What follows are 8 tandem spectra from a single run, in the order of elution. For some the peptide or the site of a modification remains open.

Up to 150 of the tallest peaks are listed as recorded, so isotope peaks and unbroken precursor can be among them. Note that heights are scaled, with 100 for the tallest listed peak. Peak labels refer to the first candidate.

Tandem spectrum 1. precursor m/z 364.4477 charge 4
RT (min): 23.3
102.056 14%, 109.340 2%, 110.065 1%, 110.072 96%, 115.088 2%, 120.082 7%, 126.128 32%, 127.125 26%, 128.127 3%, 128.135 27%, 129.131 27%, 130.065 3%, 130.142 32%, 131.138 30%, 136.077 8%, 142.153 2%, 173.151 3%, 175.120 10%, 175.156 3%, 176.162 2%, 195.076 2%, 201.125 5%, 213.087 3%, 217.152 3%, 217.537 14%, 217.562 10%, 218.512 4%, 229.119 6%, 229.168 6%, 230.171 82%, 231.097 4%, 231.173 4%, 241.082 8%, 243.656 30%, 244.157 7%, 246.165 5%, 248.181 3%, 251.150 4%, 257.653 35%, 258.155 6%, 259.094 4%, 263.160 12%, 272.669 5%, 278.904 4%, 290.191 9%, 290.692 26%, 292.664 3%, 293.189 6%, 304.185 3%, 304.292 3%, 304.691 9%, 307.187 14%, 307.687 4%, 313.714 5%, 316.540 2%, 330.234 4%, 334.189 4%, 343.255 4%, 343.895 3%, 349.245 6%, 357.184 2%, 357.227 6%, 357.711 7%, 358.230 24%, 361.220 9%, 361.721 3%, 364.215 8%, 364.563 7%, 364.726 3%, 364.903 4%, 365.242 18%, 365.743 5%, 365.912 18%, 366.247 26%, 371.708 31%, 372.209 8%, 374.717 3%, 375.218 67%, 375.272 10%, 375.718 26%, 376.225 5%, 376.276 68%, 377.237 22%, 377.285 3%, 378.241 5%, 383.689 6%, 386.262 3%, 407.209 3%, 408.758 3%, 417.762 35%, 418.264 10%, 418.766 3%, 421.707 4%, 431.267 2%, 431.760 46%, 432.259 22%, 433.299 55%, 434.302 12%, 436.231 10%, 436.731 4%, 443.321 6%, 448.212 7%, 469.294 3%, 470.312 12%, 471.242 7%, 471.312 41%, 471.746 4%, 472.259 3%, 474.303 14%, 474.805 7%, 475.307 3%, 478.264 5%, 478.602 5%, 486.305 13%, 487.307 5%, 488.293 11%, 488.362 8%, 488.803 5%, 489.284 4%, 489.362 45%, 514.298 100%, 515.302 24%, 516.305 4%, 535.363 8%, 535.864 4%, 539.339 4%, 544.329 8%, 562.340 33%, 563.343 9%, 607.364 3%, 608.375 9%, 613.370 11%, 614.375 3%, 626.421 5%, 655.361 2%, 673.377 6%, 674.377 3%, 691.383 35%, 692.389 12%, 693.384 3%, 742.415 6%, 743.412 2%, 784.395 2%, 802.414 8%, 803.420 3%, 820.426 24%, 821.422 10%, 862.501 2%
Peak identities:
ion	m/z
y1 +K[TMT6plex]	376.276
y2 +G	433.299
y2^2	217.152
y3^2 +E[Cation:Na]	292.664
y4^2 +E	357.184
y5^2 +E	421.707
y6^2 +V	471.242
b1 +[TMT6plex]-F	377.237
b2 +H	514.298
b2^2	257.653
b3 +V	613.370
b3^2	307.187
b4 +E	742.415
b4^2	371.708
b5^2 +E	436.231
a1	349.245
a2	486.305
immonium E	102.056
immonium H	110.072
immonium F	120.082
tag ion	230.171
reporter ion	126.128
reporter ion	127.125
reporter ion	128.127
reporter ion	128.135
reporter ion	129.131
reporter ion	130.142
reporter ion	131.138
tag ion iso1	231.173
b2^2 iso1	258.155
b3^2 iso1	307.687
b4^2 iso1	372.209
b1 iso1	378.241
y2 iso1	434.302
b5^2 iso1	436.731
y6^2 iso1	471.746
a2 iso1	487.307
b2 iso1	515.302
b2 iso2	516.305
b3 iso1	614.375
b4 iso1	743.412
Proposed sequence: [TMT6plex]-FHVEEEGK[TMT6plex], carrying a sodium ion in place of a proton (+21.982 Da) at an undetermined site
Confidence in the match: highly likely, 90%

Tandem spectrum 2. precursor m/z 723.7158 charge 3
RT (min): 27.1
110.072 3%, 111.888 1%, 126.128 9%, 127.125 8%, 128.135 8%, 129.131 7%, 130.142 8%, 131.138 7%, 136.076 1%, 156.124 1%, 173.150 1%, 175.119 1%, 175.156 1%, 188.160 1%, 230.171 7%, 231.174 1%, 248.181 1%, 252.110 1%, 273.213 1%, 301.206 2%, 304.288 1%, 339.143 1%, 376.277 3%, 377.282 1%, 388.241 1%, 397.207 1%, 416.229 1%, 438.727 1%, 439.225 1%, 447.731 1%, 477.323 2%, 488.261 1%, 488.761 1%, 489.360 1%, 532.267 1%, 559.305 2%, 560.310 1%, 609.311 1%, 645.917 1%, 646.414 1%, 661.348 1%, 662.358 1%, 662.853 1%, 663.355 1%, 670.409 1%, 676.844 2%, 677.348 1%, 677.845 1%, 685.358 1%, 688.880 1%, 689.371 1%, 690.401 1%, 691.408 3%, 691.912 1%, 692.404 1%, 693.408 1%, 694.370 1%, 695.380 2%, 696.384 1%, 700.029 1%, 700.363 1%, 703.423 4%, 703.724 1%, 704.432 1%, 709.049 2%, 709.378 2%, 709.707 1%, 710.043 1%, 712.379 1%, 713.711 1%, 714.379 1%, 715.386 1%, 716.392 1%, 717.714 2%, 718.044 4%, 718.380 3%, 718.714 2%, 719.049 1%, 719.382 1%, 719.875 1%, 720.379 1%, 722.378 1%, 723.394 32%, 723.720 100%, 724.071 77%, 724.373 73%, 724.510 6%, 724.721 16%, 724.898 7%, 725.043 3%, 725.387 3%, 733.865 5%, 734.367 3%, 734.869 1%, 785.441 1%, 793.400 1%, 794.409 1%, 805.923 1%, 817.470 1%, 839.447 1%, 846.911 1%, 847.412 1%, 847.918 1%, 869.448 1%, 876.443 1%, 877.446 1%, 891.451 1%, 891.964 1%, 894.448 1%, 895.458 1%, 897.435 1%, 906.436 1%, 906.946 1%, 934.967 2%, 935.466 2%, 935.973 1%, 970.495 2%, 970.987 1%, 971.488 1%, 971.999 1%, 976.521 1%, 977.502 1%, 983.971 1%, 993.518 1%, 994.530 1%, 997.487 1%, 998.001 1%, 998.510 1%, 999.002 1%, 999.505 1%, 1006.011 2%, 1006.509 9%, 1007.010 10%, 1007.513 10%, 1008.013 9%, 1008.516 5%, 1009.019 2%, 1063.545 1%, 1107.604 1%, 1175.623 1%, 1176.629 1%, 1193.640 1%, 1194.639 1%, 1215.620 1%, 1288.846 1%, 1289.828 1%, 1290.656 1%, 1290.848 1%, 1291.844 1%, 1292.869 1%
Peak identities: no assignments
Proposed sequence: unidentified

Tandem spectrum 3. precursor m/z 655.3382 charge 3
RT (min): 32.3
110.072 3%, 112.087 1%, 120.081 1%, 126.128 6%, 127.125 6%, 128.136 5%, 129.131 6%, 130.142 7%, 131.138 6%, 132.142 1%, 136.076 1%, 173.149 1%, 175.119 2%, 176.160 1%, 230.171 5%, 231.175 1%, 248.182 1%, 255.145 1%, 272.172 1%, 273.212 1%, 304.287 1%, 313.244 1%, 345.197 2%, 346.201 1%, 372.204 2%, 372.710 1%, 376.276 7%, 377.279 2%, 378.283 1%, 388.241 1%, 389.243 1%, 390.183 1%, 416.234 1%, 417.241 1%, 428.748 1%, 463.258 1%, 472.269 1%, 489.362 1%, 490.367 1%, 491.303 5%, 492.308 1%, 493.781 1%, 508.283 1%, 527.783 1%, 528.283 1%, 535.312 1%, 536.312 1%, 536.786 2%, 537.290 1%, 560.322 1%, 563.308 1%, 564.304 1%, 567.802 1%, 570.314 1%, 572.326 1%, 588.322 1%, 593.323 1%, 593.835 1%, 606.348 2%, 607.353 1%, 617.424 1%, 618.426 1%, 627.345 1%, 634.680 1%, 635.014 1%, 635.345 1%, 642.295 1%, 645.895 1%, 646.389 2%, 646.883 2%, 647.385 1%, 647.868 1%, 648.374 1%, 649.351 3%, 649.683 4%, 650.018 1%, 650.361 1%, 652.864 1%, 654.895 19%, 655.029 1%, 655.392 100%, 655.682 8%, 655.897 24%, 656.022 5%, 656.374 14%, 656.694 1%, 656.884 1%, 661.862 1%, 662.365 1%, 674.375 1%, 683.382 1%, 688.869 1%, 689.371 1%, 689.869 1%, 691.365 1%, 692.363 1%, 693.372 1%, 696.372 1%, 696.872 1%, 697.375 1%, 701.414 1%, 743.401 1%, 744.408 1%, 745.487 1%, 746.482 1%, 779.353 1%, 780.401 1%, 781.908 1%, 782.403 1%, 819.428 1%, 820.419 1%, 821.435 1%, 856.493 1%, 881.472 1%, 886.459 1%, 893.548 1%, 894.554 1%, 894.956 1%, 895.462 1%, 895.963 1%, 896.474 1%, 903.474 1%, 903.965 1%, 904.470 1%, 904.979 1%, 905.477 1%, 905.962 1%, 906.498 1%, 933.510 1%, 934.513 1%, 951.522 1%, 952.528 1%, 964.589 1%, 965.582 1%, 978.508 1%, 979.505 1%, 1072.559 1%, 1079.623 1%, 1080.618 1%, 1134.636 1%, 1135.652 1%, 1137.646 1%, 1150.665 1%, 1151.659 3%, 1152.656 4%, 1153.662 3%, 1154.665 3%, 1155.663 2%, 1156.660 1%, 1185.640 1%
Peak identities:
ion	m/z
y1 +K[TMT6plex]	376.276
y2 +D	491.303
y3 +C[Trioxidation]	642.295
y4 +H	779.353
y4^2	390.183
b2 +[TMT6plex]-GT	388.241
b3 +F	535.312
b4 +A	606.348
b5 +H	743.401
b5^2	372.204
b6 +L	856.493
b6^2	428.748
b7^2 +S	472.269
b8 +E	1072.559
b8^2	536.786
b9 +L	1185.640
b9^2	593.323
b10^2 +H	661.862
b7-18^2	463.258
b8-18^2	527.783
b10-18^2	652.864
immonium H	110.072
immonium F	120.081
tag ion	230.171
reporter ion	126.128
reporter ion	127.125
reporter ion	128.136
reporter ion	129.131
reporter ion	130.142
reporter ion	131.138
reporter ion iso1	132.142
tag ion iso1	231.175
b5^2 iso1	372.710
y1 iso1	377.279
y1 iso2	378.283
y2 iso1	492.308
b8-18^2 iso1	528.283
b3 iso1	536.312
b8^2 iso1	537.290
b4 iso1	607.353
b10^2 iso1	662.365
b5 iso1	744.408
Proposed sequence: [TMT6plex]-GTFAHLSELHC[Trioxidation]DK[TMT6plex]
Confidence in the match: highly likely, 90%
Monoisotopic mass: 1962.9875 Da | Stretches of unproven order: G1-T2

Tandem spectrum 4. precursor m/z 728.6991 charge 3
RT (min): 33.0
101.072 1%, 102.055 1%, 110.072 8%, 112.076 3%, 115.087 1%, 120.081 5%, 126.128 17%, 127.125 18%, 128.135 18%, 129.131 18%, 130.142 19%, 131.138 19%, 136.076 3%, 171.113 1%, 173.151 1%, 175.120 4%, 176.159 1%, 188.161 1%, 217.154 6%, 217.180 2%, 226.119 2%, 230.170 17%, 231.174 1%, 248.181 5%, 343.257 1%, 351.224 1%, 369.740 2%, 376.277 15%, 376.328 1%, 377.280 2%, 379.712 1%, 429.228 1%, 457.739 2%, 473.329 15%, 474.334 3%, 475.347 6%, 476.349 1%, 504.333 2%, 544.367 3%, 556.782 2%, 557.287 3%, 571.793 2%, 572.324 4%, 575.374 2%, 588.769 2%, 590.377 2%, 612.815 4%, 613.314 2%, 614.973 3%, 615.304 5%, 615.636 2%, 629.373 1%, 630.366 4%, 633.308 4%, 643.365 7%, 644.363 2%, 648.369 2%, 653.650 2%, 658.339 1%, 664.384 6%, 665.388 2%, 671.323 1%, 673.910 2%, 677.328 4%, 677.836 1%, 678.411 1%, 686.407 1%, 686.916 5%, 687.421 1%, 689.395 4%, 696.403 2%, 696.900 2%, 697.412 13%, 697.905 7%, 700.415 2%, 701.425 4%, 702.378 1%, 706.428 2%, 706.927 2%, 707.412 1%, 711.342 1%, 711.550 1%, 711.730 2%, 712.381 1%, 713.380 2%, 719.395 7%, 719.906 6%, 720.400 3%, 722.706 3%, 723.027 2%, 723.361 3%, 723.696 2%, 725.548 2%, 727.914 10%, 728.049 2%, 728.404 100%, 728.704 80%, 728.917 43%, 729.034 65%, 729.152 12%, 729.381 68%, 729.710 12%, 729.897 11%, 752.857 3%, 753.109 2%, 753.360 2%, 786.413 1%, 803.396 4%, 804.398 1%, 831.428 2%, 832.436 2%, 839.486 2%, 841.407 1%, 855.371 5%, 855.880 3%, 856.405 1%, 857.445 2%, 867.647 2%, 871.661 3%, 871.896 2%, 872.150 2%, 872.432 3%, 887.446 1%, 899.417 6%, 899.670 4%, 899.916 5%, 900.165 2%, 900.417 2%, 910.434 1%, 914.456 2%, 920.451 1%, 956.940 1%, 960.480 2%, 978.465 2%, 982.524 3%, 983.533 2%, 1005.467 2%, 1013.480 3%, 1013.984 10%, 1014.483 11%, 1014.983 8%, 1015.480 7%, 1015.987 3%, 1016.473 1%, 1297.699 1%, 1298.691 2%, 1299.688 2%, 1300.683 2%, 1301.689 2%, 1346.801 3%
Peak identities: no assignments
Proposed sequence: unidentified

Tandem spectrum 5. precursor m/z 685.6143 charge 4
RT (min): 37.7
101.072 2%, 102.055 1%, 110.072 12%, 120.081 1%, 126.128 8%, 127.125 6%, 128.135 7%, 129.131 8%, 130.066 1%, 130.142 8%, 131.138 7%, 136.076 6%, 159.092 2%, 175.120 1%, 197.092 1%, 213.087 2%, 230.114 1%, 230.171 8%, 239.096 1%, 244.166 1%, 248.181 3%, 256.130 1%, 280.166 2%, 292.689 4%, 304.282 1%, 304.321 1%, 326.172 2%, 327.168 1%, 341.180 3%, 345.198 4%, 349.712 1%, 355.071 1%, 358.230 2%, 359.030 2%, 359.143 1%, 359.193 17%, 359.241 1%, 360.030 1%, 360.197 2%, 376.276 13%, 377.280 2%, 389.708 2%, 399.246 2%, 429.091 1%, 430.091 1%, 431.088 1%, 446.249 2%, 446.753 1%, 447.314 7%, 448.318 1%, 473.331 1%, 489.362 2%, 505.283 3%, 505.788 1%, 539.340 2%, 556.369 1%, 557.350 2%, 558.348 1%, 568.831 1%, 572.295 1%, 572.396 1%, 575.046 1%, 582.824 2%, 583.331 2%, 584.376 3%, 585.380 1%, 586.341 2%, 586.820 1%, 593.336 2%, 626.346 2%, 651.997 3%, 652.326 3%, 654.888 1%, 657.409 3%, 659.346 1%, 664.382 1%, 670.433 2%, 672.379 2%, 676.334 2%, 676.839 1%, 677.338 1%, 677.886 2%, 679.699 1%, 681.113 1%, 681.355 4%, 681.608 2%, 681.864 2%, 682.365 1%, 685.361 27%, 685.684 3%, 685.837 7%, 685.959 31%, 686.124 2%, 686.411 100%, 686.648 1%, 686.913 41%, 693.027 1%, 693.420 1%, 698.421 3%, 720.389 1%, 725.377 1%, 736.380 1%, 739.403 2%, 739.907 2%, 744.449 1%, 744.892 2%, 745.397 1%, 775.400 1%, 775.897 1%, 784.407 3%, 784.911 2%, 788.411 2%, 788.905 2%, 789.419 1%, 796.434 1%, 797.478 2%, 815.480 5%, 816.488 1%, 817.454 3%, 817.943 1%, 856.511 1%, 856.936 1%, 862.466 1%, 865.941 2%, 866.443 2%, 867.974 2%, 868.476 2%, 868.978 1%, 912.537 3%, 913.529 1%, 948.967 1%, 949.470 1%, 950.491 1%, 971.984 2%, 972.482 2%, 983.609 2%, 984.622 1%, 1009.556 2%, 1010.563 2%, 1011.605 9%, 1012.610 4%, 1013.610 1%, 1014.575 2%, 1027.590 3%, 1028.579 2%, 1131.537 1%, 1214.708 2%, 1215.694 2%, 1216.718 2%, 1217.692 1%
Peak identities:
ion	m/z
y1 +K[TMT6plex]	376.276
y2 +A	447.314
y3 +H	584.376
y3^2	292.689
y4 +N	698.421
y4^2	349.712
y5 +V	797.478
y5^2	399.246
y7 +PD	1009.556
y7^2	505.283
y8^2 +Y	586.820
y11^2 +STQ	744.892
y12^2 +S	788.411
y13^2 +H	856.936
b1 +[TMT6plex]-N[Deamidated]	345.198
b3 +VI	557.350
b4 +I	670.433
b5 +W	856.511
b6 +G	913.529
b7 +N	1027.590
b8^2 +H	582.824
b9^2 +S	626.346
b11^2 +ST	720.389
b12^2 +Q	784.407
b13^2 +Y	865.941
b15^2 +PD	971.984
y11-17^2	736.380
b3-18	539.340
b12-18^2	775.400
b12-17^2	775.897
precursor-18^4	681.113
precursor-17^4	681.355
internal PD	213.087
internal TQ	230.114
immonium Q	101.072
immonium H	110.072
immonium Y	136.076
immonium W	159.092
tag ion	230.171
reporter ion	126.128
reporter ion	127.125
reporter ion	128.135
reporter ion	129.131
reporter ion	130.142
reporter ion	131.138
y1 iso1	377.280
y2 iso1	448.318
y7^2 iso1	505.788
b3 iso1	558.348
b8^2 iso1	583.331
y3 iso1	585.380
precursor-17^4 iso1	681.608
precursor-17^4 iso2	681.864
y11^2 iso1	745.397
b12^2 iso1	784.911
y12^2 iso1	788.905
b13^2 iso1	866.443
b15^2 iso1	972.482
y7 iso1	1010.563
Proposed sequence: [TMT6plex]-N[Deamidated]VIIWGNHSSTQYPDVNHAK[TMT6plex]
Confidence in the match: almost certain, 99%
Monoisotopic mass: 2738.4182 Da | Stretches of unproven order: V2-I3, S10-T11, P14-D15

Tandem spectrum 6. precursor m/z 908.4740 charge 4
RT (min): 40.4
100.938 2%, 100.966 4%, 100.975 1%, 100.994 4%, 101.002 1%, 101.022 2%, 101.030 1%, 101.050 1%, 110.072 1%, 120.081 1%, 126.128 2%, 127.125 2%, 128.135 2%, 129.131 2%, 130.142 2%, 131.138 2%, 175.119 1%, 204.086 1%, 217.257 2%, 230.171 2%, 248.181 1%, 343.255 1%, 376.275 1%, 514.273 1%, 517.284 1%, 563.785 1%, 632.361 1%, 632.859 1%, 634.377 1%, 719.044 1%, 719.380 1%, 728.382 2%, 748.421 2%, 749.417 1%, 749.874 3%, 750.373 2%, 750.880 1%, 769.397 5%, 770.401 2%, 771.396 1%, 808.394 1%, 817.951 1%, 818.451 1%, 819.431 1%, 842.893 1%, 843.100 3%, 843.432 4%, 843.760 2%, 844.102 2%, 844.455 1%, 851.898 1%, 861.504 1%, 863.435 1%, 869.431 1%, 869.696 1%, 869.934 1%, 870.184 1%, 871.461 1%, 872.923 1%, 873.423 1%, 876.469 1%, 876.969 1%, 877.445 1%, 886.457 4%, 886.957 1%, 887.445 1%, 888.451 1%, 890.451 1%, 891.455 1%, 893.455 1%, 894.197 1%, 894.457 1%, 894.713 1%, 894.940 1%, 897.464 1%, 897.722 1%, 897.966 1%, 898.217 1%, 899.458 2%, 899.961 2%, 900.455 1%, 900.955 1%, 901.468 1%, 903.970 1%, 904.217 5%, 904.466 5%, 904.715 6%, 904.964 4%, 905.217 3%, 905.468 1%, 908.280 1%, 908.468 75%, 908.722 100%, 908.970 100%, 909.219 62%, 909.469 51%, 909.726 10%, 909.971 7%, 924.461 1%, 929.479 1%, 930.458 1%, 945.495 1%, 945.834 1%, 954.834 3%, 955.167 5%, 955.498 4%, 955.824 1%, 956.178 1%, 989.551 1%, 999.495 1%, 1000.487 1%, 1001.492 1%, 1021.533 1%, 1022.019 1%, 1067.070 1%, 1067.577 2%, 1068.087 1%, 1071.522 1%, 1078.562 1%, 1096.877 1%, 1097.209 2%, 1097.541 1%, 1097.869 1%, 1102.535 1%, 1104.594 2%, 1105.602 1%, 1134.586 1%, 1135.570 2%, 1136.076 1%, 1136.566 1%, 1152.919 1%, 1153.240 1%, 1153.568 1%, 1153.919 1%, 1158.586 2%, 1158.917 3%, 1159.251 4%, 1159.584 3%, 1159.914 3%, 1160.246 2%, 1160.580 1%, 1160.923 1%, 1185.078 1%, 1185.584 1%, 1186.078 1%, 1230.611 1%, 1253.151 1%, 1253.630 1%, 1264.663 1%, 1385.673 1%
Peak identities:
ion	m/z
y1 +R	175.119
y5	514.273
y8 +PSA	769.397
y10^2 +HK[TMT6plex]	632.361
y14^2	817.951
y15^2 +E[Cation:Na]	893.455
y18^2 +NAA	1021.533
y19^3 +L	719.044
y20^2 +D	1135.570
y23^3 +GSL	843.100
y25^2 +QD	1385.673
y29^3	1096.877
b1 +[TMT6plex]-I	343.255
b3 +YQ	634.377
b4 +N	748.421
b5 +I	861.504
b6 +Q	989.551
b7 +D	1104.594
b22^3	954.834
b29^3	1152.919
precursor-18^4	903.970
precursor-17^4	904.217
precursor^4	908.468
immonium H	110.072
tag ion	230.171
reporter ion	126.128
reporter ion	127.125
reporter ion	128.135
reporter ion	129.131
reporter ion	130.142
reporter ion	131.138
y10^2 iso1	632.859
y19^3 iso1	719.380
y8 iso1	770.401
y14^2 iso1	818.451
y23^3 iso1	843.432
y23^3 iso2	843.760
precursor-17^4 iso1	904.466
precursor-17^4 iso2	904.715
precursor-17^4 iso3	904.964
precursor^4 iso1	908.722
precursor^4 iso2	908.970
precursor^4 iso3	909.219
b22^3 iso1	955.167
b22^3 iso2	955.498
y29^3 iso1	1097.209
y29^3 iso2	1097.541
y29^3 iso3	1097.869
b7 iso1	1105.602
y20^2 iso1	1136.076
Proposed sequence: [TMT6plex]-IYQNIQDGSLDLNAAESGVQHK[TMT6plex]PSAPQGGR with a sodium ion in place of a proton (+21.982 Da) (unlocalised)
Confidence in the match: highly likely, 90%

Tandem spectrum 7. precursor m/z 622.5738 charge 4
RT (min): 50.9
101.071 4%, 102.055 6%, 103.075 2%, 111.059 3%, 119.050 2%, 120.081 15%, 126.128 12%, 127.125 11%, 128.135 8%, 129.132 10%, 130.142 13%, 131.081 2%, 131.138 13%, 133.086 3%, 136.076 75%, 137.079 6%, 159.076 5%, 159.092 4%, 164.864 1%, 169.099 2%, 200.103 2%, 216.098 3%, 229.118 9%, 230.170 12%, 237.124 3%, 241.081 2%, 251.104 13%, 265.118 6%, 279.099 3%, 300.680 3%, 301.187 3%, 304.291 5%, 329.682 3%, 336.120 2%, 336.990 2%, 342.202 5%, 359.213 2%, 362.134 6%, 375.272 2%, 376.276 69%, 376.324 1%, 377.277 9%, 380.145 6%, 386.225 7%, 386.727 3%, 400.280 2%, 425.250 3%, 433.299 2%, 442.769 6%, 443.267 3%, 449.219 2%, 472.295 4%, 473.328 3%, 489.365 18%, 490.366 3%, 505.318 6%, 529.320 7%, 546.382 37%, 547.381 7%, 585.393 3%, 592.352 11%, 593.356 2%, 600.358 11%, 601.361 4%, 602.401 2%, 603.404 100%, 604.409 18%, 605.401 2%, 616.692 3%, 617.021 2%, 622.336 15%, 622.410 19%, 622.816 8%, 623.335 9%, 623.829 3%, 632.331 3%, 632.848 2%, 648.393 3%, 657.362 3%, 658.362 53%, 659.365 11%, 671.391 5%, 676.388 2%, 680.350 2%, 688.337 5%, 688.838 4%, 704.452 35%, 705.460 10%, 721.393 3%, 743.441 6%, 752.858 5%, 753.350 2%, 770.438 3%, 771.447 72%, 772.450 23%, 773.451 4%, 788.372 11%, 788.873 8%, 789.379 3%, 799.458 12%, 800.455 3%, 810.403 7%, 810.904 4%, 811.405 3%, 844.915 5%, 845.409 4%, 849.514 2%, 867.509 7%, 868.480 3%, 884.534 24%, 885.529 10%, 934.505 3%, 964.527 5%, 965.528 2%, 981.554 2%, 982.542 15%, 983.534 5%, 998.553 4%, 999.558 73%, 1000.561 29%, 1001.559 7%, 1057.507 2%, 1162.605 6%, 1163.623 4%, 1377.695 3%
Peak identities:
ion	m/z
y1 +K[TMT6plex]	376.276
y2 +E	505.318
y3 +S	592.352
y4 +E	721.393
y9^2	688.337
y10^2 +E	752.858
y11^2 +A	788.372
y12^2 +I	844.915
b1 +[TMT6plex]-E	359.213
b2 +L	472.295
b3 +Q	600.358
b4 +A	671.391
b5 +Q	799.458
immonium Q	101.071
immonium E	102.055
immonium F	120.081
tag ion	230.170
reporter ion	126.128
reporter ion	127.125
reporter ion	128.135
reporter ion	129.132
reporter ion	130.142
reporter ion	131.138
y1 iso1	377.277
y3 iso1	593.356
b3 iso1	601.361
y9^2 iso1	688.838
y11^2 iso1	788.873
y11^2 iso2	789.379
b5 iso1	800.455
Proposed sequence: [TMT6plex]-ELQAQIAELQEDFESEK[TMT6plex], carrying a sodium ion in place of a proton (+21.982 Da) at an undetermined site
Confidence in the match: highly likely, 90%

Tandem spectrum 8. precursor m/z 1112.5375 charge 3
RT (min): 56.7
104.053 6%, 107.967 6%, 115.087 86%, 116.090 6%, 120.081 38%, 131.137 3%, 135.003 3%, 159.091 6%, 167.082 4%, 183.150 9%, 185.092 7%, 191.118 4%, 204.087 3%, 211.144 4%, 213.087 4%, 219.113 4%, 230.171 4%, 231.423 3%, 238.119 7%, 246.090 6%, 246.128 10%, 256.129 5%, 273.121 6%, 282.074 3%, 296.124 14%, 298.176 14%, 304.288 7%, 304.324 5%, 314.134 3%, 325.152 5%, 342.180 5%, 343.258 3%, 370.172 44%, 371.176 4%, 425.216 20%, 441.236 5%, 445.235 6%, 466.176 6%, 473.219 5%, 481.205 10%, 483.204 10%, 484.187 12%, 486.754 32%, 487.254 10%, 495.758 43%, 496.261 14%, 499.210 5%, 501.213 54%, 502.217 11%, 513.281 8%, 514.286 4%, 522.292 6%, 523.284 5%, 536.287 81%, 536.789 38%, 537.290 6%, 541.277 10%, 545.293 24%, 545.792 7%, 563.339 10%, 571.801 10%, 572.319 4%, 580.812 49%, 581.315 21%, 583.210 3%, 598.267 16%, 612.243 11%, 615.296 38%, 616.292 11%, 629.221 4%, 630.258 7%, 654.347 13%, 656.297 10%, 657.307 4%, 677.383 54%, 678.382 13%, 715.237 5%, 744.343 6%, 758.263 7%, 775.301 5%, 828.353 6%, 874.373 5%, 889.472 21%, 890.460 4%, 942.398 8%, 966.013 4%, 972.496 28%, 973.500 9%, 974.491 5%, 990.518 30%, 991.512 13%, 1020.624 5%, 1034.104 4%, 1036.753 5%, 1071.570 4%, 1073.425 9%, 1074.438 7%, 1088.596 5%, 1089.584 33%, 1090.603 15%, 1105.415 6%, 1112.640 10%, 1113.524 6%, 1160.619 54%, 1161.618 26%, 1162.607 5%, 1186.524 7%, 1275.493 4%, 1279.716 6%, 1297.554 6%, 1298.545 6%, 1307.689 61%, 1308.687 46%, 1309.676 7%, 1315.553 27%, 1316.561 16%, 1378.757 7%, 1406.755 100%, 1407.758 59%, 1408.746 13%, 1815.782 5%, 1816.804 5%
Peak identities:
ion	m/z
b1 +[TMT6plex]-I	343.258
b3 +GY	563.339
b4 +N	677.383
b6 +PD	889.472
b7 +T	990.518
b8 +V	1089.584
b9 +A	1160.619
b10 +F	1307.689
b11 +V	1406.755
y5-18	501.213
y6-18	598.267
y17-17	1815.782
b7-18	972.496
b8-18	1071.570
a11	1378.757
internal PSA-18	238.119
internal PSA	256.129
internal SAN	273.121
internal PDT-18	296.124
internal PIS	298.176
internal PDT	314.134
internal PSAN	370.172
internal PISGW	541.277
immonium M	104.053
immonium F	120.081
immonium W	159.091
tag ion	230.171
reporter ion	131.137
internal PSAN iso1	371.176
y5-18 iso1	502.217
b4 iso1	678.382
b7-18 iso1	973.500
b9 iso1	1161.618
b10 iso1	1308.687
b11 iso1	1407.758
Proposed sequence: [TMT6plex]-IGYNPDTVAFVPISGWNGDNMLEPSANMP
Confidence in the match: highly likely, 90%
Monoisotopic mass: 3334.5841 Da | Cleavage: one end was not made by the enzyme | Stretches of unproven order: G2-Y3, P5-D6, P12-P29

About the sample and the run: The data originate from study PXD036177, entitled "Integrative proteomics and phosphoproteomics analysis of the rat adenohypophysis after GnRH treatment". Sampled organism(s): Rattus norvegicus. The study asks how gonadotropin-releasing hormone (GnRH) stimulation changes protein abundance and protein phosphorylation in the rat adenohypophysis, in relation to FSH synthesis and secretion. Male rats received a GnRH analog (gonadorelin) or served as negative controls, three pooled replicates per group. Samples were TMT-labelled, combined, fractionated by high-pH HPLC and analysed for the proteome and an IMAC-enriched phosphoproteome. Conditions of this sample: material: adenohypophysis; multiplexed conditions: negative control and GnRH (gonadorelin) treated. The sample was digested using trypsin. Instrument used: Q Exactive HF. Fragmentation used: HCD.